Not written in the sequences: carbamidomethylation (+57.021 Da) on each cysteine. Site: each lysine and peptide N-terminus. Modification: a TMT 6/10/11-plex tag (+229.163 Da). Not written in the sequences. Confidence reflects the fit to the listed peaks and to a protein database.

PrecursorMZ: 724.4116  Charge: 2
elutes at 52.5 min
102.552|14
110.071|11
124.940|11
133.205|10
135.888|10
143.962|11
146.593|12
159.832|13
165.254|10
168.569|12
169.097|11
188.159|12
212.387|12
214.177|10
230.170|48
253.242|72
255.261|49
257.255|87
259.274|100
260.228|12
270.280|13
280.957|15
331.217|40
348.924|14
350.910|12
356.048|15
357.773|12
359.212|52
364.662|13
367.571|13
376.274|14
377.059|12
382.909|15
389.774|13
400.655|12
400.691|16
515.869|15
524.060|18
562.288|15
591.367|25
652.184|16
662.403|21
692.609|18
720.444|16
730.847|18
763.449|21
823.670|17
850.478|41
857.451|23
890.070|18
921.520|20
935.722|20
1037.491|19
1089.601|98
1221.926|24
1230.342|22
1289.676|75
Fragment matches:
230.170 whole tag
331.217 a1
359.212 b1
376.274 y1
591.367 y4
662.403 y5
763.449 y6
850.478 y7
857.451 b7
921.520 y8
1089.601 y10
Leading candidate: EPAASTAAGSK
Confidence in the match: high
Explained intensity: 29%; Cleavages seen: 7 of 10; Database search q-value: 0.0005; Taxon: Mytilus galloprovincialis; Neutral mass: 1446.809 Da; Residues whose order the peaks leave open: P2-A3, A8-S10

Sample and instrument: The specimen is from Mytilus galloprovincialis. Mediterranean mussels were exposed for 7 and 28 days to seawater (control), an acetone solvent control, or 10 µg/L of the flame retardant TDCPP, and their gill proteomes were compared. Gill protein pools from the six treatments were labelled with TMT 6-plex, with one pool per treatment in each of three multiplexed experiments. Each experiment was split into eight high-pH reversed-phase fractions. Sample details: run type: fraction series; material: gills; mixed conditions: control, solvent control (acetone) and TDCPP 10 µg/L at 7 and 28 days; extract: high pH reversed-phase peptide fraction; fraction: fraction 3. The peptides result from digestion with trypsin. Instrument = LTQ Orbitrap Elite.